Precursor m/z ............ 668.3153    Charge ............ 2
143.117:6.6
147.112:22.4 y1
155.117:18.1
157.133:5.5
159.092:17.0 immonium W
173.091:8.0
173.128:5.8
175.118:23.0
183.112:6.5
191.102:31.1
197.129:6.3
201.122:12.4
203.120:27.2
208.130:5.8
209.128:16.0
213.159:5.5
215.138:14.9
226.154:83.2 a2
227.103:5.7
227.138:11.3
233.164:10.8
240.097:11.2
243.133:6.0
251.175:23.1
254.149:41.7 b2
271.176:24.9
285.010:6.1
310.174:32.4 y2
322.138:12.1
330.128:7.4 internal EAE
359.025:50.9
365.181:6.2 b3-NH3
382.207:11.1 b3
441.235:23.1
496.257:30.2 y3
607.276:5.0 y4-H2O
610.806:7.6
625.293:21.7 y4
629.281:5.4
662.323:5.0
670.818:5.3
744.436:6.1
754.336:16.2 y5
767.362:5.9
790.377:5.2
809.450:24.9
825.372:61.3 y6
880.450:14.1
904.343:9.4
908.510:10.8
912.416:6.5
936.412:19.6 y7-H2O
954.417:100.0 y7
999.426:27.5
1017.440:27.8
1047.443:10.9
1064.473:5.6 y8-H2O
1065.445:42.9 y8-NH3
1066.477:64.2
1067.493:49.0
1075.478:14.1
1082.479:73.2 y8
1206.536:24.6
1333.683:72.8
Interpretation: [Delta:H(2)C(2)]-NLQEAEEWYK
How sure: moderate, 75%
Lower-ranked matches: anything else (very low, 25%)
Neutral mass: 1334.616 Da

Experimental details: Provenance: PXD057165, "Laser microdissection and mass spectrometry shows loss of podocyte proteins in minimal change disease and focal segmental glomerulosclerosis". The sample was prepared from Homo sapiens. Experimental condition: material: kidney glomeruli (laser-microdissected, FFPE biopsy); clinical group: control (time zero kidney transplant). Proteolysis was carried out with trypsin. Spectra were acquired on Q Exactive.